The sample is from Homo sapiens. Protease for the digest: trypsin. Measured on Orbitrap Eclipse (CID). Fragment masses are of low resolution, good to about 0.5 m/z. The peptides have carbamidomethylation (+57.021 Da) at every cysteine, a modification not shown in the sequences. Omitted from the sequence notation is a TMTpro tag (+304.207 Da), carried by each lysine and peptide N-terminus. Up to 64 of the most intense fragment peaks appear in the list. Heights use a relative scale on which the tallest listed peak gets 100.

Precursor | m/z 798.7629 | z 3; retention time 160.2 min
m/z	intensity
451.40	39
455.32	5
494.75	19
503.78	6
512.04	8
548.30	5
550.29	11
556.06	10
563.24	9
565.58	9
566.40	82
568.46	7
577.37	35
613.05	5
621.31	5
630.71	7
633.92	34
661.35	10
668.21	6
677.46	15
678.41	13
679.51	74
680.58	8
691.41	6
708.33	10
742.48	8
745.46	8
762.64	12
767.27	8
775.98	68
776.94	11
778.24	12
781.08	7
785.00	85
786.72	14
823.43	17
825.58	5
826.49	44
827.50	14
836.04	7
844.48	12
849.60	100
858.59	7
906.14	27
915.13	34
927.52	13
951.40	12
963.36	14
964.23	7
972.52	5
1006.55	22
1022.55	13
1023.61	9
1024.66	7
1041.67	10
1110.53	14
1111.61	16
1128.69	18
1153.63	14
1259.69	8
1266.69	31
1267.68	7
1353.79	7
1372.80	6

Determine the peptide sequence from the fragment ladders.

For the precursor at m/z 798.7629 in charge state 3+, the neutral mass is 2393.267 Da.

y-ion series, C-terminus onward, starting at 19.018 (water plus a proton):
y1 451.40: +432.38 = K(+304.21)
y2 566.40: +115.00 = D
y3 679.51: +113.11 = L/I
y4 826.49: +146.98 = F
y5 927.52: +101.03 = T
y6 1041.67: +114.15 = N
y7 1128.69: +87.02 = S
Final y -> MH+: 1265.58 = a gap, left open

b series read N-terminus first; origin at a proton (1.007):
b 563.24: +562.23 = maybe E + E, after taking off the terminal +304.21
b 691.41: +128.17 = Q
b 1006.55: +315.14 = a gap that fits E + W (order open)
b 1153.63: +147.08 = F
b 1266.69: +113.06 = L/I
b 1353.79: +87.10 = S

Sequence with mass gaps: [562.23]Q[315.14]FLSNTFLDK. L is written for L/I.

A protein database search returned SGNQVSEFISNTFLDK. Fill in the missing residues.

The gap of 562.23 is (tmtpro)-SGN, calculated 562.304.
The gap of 315.14 is VSE, calculated 315.143.
Calculated mass 2393.272 Da; observed 2393.267 Da.

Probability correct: 99%
Marked peaks:
b13-H2O++	849.60
b12++	785.00
y2	566.40
y3	679.51
b12-H2O++	775.98
y4	826.49
y1	451.40
b8++	577.37
b9++	633.92
b14++	915.13
b9	1266.69
b14-H2O++	906.14
b7	1006.55
y7	1128.69
y7-NH3	1111.61
b10++	677.46
y4 M+1	827.50
b8	1153.63
y5	927.52
y6	1041.67
b3	563.24
y3 M+1	680.58
b13++	858.59
b10	1353.79
b8-H2O++	568.46
b9 M+1	1267.68
b4	691.41
y8++	621.31
y2-H2O	548.30
b15++	972.52